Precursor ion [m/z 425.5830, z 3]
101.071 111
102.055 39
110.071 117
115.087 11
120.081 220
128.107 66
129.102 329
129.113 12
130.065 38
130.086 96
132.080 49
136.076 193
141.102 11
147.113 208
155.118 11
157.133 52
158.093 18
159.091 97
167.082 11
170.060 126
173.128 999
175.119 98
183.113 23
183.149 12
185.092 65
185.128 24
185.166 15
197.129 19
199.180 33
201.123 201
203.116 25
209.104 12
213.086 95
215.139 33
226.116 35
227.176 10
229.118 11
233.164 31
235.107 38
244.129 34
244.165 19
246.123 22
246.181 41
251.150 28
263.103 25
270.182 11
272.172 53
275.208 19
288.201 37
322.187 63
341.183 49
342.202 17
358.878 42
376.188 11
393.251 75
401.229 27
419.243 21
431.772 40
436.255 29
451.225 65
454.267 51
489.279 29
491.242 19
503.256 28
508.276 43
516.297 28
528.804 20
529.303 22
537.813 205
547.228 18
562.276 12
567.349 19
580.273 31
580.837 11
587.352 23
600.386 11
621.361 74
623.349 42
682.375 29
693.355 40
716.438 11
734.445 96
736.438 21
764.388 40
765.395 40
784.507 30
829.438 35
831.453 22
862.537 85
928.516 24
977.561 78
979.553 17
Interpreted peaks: 120.081 imm. F, 129.102 y(1)-H2O, 130.086 y(1)-NH3, 147.113 y(1), 173.128 a(2), 183.113 b(2)-H2O, 185.092 internal-PD-CO, 197.129 y(3)²⁺, 199.180 internal-LL-CO, 201.123 b(2), 213.086 internal-PD, 227.176 internal-LL, 229.118 internal-LD, 235.107 internal-DF-CO, 244.129 internal-DK, 246.181 y(2), 263.103 internal-DF, 270.182 a(3), 341.183 internal-PDK, 342.202 internal-LLD, 358.878 y(9)³⁺, 376.188 internal-LDF, 393.251 y(3), 431.772 y(7)²⁺, 454.267 internal-PDKL, 489.279 y(8)²⁺, 491.242 y(4)-NH3, 508.276 y(4), 528.804 y(9)-H2O²⁺, 529.303 y(9)-NH3²⁺, 537.813 y(9)²⁺, 567.349 internal-PDKLL, 587.352 y(10)²⁺, 621.361 y(5), 682.375 internal-PDKLLD, 716.438 y(6)-H2O, 734.445 y(6), 862.537 y(7), 977.561 y(8)
Proposed sequence: TVPDKLLDFVK, probability 99%
PTMs: none; Chemical formula: C60H99N13O17; Monoisotopic mass: 1273.7282 Da; Intensity explained: 63%; Backbone bonds with an ion: 10 of 10; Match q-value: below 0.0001

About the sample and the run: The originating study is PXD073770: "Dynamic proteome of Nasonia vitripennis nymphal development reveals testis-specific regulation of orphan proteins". The sample material stems from Nasonia vitripennis. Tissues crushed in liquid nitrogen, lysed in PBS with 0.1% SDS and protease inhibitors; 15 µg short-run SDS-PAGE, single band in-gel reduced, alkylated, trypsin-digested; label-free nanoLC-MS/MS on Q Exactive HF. Proteins were cut into peptides with trypsin. The measurements were made on Q Exactive HF.